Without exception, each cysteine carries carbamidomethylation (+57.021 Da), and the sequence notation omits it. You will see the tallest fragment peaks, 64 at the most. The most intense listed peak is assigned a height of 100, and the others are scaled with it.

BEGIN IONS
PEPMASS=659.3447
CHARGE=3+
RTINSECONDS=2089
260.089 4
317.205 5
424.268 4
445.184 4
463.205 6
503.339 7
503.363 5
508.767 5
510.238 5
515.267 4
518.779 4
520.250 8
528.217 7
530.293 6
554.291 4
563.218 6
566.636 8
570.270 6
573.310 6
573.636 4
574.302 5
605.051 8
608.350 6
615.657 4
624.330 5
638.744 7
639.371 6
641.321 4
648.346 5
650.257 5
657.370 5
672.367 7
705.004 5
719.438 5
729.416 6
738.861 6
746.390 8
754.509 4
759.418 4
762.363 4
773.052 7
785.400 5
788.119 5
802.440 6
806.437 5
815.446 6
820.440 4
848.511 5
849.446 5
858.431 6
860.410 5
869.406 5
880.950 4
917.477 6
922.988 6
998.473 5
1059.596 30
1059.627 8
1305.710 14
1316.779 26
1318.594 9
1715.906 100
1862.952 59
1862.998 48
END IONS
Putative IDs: {"IFSGDIHFPDKTDKISR": "fairly high, 90%"}
PTMs: none
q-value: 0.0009
Protein's organism: Arabidopsis thaliana
Peak assignments: y4+ 503.339 | y9+ 1059.596 | y9++ 530.293 | y11++ 672.367 | y15+ 1715.906 | y16+ 1862.952 | b5+ 520.250 | b8+ 917.477 | y16-H2O++ 922.988 | b15-NH3++ 849.446

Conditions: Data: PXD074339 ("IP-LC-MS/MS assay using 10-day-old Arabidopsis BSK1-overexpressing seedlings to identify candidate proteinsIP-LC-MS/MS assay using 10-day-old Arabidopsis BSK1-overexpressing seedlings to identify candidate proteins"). Biological source: Arabidopsis thaliana. Sample details: material: seedlings; time: 10 days; extract: anti-GFP immunoprecipitation. Protein digestion was performed with trypsin. Instrument = timsTOF Pro; fragmentation = CID.